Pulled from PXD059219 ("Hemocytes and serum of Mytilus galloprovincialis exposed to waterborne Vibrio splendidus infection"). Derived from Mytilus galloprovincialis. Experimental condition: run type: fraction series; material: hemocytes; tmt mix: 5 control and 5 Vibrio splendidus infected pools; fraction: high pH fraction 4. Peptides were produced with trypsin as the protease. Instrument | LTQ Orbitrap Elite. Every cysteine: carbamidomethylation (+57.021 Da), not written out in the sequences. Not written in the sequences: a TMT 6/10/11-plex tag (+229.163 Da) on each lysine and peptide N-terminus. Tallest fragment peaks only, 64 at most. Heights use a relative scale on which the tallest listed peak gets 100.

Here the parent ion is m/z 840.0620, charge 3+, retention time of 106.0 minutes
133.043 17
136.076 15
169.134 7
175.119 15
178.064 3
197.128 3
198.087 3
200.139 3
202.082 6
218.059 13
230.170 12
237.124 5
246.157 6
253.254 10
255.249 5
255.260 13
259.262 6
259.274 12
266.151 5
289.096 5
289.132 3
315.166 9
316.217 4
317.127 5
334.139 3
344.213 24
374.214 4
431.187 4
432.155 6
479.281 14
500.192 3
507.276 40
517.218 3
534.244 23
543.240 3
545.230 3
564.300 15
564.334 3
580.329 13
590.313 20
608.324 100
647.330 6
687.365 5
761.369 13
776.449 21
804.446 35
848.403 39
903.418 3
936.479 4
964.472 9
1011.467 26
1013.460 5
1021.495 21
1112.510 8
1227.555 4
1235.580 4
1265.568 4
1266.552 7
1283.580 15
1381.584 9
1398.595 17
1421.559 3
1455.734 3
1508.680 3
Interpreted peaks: y(1) at 175.119, y(2) at 246.157, y(3) at 374.214, y(4) at 534.244, y(5) at 647.330, y(6) at 761.369, y(7) at 848.403, y(8) at 1011.467, y(9) at 1112.510, y(11) at 1283.580, y(12) at 1398.595, b(1) at 344.213, b(2) at 507.276, b(3) at 608.324, b(5) at 804.446, b(6) at 964.472, b(7) at 1021.495, y(4)-NH3 at 517.218, y(11)-H2O at 1265.568, y(11)-NH3 at 1266.552, y(12)-NH3 at 1381.584, b(3)-H2O at 590.313, b(4)-H2O at 687.365, a(1) at 316.217, a(2) at 479.281, a(3) at 580.329, a(5) at 776.449, a(6) at 936.479, int PV-CO at 169.134, int PV at 197.128, int SN at 202.082, int CG at 218.059, int CQ at 289.096, int SNI at 315.166, int VCG at 317.127, int CGVD at 432.155, immonium C(cam) at 133.043, immonium Y at 136.076, tag ion at 230.170
Top hit: NYTPVCGVDGNTYSNICQAR
Confidence in the match: 99%
Mods: only the fixed ones; Chemical formula: C102[13C]4H165N30[15N]O36S2; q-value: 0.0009; Protein match: Agrin (MGAL_10B025405, A0A8B6BVN2); Protein positions: 76-95; Observed mass: 2517.164 Da; Stretches of unproven order: P4-V5, G10-N11